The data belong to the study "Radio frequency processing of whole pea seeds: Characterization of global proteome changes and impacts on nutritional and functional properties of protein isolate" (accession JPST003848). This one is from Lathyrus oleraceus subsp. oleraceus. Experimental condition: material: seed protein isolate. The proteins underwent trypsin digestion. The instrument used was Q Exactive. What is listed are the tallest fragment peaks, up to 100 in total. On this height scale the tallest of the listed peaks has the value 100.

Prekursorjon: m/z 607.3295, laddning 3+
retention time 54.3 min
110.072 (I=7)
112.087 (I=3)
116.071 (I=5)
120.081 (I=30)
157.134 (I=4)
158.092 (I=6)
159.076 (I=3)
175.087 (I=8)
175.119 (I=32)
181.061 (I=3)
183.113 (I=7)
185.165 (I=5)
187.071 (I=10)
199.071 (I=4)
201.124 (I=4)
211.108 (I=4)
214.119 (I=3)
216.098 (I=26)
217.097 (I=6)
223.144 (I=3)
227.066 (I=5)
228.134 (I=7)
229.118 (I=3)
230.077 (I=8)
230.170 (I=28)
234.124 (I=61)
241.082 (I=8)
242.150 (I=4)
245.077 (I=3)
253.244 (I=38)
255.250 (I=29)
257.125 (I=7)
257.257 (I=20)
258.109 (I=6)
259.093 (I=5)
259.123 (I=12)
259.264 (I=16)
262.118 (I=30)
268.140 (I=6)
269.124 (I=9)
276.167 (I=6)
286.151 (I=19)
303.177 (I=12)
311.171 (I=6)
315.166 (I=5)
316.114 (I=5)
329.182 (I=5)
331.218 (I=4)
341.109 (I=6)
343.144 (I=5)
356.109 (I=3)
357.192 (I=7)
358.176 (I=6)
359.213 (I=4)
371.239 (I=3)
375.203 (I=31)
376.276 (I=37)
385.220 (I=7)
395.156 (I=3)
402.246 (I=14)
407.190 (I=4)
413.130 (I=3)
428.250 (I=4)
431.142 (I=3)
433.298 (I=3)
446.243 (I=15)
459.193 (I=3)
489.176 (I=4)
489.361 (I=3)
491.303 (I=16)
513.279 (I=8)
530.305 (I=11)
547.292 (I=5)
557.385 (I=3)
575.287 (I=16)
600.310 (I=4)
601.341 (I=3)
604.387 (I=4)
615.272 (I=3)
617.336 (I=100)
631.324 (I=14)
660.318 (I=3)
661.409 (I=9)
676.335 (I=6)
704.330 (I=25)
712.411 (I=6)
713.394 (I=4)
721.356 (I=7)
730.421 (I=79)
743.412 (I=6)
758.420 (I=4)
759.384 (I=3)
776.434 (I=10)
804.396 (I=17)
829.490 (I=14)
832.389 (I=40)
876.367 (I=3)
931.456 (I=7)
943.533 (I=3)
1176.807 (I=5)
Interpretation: (tmt)-TDEEQVIDGLDK(tmt)
Estimated confidence: near certain
Other contenders: none close
Share of listed intensity explained: 21% | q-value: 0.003 | Protein's organism: Pisum sativum | Observed mass: 1818.967 Da | Stretches of unproven order: none
Labelled peaks:
mz,ion
230.170,intact tag
331.218,b1
376.276,y1
446.243,b2
491.303,y2
547.292,a3
575.287,b3
604.387,y3
661.409,y4
676.335,a4
704.330,b4
758.420,y5-H2O
776.434,y5
804.396,a5
832.389,b5
931.456,b6